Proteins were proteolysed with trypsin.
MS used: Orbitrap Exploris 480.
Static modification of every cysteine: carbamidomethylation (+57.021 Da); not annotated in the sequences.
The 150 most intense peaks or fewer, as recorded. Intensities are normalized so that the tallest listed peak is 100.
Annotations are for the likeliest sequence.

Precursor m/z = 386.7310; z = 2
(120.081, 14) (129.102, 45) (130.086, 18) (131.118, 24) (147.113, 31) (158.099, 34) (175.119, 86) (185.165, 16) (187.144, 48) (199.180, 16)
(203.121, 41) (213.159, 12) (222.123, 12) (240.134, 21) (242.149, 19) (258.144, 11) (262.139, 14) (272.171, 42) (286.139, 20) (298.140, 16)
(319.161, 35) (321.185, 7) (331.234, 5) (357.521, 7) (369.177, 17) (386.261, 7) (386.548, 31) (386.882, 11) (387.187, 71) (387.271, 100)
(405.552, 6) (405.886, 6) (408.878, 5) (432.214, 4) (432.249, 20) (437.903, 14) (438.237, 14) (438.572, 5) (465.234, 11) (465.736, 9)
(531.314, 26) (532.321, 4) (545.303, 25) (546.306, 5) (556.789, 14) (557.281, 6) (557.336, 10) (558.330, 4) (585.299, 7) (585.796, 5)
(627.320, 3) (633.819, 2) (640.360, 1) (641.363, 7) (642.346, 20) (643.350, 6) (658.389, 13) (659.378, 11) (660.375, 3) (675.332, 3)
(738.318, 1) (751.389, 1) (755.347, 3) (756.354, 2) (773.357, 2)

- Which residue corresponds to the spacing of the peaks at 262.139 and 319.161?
  Gap of 57.022 observed, consistent with residue mass 57.021 for glycine (G).

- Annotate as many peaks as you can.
  129.102 = y(1)-H2O; 319.161 = y(3); 147.113 = y(1); 531.314 = y(5); 432.249 = y(4); 642.346 = y(6)-NH3; 286.139 = int LGD; 242.149 = b(2); 130.086 = y(1)-NH3; 262.139 = y(2); 659.378 = y(6); 321.185 = y(6)-H2O++; 641.363 = y(6)-H2O; 643.350 = y(6)-NH3 isotope; 532.321 = y(5) isotope

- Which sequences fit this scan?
  IQVLGDK
Certainty: confident

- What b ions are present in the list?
  b2.